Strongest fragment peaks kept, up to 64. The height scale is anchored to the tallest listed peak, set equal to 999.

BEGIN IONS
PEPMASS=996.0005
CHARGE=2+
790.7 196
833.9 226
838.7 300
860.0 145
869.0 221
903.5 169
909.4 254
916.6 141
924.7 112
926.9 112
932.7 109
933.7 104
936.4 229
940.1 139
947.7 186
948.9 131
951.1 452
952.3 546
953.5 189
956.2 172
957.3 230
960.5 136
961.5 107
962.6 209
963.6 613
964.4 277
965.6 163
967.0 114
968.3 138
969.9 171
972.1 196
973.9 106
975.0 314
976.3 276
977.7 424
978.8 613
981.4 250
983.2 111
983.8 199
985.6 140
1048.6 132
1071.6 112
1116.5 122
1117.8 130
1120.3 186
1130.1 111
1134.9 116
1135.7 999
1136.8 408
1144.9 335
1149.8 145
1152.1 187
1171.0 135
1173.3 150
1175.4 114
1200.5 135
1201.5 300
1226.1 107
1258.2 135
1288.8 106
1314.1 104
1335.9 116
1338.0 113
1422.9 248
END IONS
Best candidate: LQVEVSTVSEESGTADALR
Certainty: 0.90
Molecular formula: C82H139N23O34; Error: +0.5 ppm; Bonds covered: 6 of 18; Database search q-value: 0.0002; Observed mass: 1989.986 Da; Order not shown by the fragments: L1-V5, T7-V8, G13-R19
Ions assigned: y8 at 790.7, b8-H2O at 838.7, y10 at 1048.6, y11 at 1135.7, y11 isotope at 1136.8, b12 at 1288.8, y13 at 1335.9, y14 at 1422.9

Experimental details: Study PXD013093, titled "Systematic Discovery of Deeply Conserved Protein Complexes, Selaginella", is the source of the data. In terms of species, the sample is from Selaginella moellendorffii. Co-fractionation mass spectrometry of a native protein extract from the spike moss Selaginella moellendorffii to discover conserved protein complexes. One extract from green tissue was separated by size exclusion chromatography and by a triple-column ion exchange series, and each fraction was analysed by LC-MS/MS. Sample details: run type: fraction series; material: green tissue; extract: native protein extract, size exclusion chromatography; fraction: SEC fraction 06. The proteins had been digested by trypsin. Acquisition was done on Orbitrap Fusion Lumos. Fragment m/z values are accurate only to about 0.5.